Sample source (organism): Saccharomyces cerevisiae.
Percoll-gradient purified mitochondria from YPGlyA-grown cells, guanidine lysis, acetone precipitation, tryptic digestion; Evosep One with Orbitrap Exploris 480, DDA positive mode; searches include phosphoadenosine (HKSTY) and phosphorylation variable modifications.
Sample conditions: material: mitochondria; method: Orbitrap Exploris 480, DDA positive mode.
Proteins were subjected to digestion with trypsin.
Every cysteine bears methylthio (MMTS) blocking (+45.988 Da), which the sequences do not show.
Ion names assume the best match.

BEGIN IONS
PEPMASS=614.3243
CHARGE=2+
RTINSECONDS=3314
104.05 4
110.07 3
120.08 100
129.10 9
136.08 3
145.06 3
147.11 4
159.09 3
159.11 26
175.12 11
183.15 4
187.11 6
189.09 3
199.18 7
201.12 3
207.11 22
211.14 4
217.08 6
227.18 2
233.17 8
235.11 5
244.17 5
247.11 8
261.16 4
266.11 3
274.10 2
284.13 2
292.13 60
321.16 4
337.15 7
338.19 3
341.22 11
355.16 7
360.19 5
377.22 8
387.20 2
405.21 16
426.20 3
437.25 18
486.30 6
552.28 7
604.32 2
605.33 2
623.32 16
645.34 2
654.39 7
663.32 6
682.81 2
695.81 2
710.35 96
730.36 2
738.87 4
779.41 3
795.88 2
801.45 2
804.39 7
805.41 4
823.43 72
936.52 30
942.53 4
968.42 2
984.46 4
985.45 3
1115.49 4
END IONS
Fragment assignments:
- y1, 175.12
- y3, 437.25
- y4, 552.28
- y5, 623.32
- y6, 710.35
- y7, 823.43
- y8, 936.52
- b2, 145.06
- b3, 292.13
- b4, 405.21
- b6, 605.33
- y2-17, 321.16
- b4-18, 387.20
- a4, 377.22
- internal LI-28, 199.18
- internal IS, 201.12
- internal LI, 227.18
- internal FL-28, 233.17
- internal FL, 261.16
- immonium F, 120.08
- immonium Y, 136.08
Best match: SGFLISADVYR (confidence 0.99)
Mods: none | Calculated monoisotopic mass: 1226.6295 Da | Mass error: +3.7 ppm | Matched intensity: 68% | Bonds covered: 8 of 10 | Neutral mass: 1226.634 Da | Order not fixed by the main ion series: S1-G2, V9-Y10